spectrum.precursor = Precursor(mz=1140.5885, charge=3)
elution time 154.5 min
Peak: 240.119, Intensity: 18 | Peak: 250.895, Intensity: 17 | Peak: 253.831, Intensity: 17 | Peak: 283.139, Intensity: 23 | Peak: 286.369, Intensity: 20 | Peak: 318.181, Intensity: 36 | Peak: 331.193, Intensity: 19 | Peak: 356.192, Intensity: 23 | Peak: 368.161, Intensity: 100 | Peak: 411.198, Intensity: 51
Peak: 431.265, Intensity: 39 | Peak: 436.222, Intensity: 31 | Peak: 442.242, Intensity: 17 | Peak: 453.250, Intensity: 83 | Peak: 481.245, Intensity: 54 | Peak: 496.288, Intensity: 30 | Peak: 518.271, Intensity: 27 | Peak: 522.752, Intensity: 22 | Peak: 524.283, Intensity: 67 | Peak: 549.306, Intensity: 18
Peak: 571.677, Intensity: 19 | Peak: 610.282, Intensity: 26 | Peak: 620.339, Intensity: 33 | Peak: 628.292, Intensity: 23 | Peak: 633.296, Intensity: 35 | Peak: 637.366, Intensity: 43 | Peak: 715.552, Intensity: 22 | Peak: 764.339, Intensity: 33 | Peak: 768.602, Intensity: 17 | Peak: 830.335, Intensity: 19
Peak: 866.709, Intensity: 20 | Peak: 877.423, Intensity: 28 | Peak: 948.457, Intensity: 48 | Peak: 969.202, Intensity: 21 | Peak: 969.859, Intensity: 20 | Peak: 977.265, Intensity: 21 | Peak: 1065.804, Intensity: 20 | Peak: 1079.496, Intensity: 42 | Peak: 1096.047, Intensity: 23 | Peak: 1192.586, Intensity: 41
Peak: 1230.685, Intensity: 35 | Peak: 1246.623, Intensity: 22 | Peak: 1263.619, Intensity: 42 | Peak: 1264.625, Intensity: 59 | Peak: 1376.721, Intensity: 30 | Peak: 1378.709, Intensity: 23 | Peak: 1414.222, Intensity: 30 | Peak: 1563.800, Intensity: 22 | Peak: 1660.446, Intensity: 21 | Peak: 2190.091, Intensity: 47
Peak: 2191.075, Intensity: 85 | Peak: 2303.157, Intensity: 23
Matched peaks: 518.271 -> y4; 633.296 -> y5; 764.339 -> y6; 877.423 -> y7; 948.457 -> y8; 1079.496 -> y9; 1192.586 -> y10; 1263.619 -> y11; 1376.721 -> y12; 2190.091 -> y19; 2303.157 -> y20; 368.161 -> b3; 481.245 -> b4; 1230.685 -> b11; 453.250 -> a4; 283.139 -> PAN internal; 318.181 -> GFI internal; 356.192 -> NQI internal; 411.198 -> PANQ internal; 431.265 -> GFIL internal; 524.283 -> PANQI internal; 628.292 -> PTAQET internal; 637.366 -> PANQII internal; 1264.625 -> y11 M+1
Peptide call: YGFILPANQIIPTAQETWLALMAIMDHAYK
Probability: 90%
Other contenders: none found
Mods: none
Formula: C160H243N37O42S2
Mass error: -0.6 ppm
Matched intensity: 61%
Backbone bonds with an ion: 13 of 29
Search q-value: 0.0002
Source protein: Carboxypeptidase A1 (CPA1, A0A671V097)
Taxon: Sparus aurata
Measured neutral mass: 3418.744 Da
Residues whose order the peaks leave open: Y1-F3, L5-I10, P12-W18, H27-K30

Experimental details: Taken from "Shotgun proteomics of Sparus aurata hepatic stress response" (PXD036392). The sample was obtained from Sparus aurata. Sample details: material: liver; trial: hypoxia; time: 48 h. Proteins were digested with trypsin. The instrument used was Q Exactive.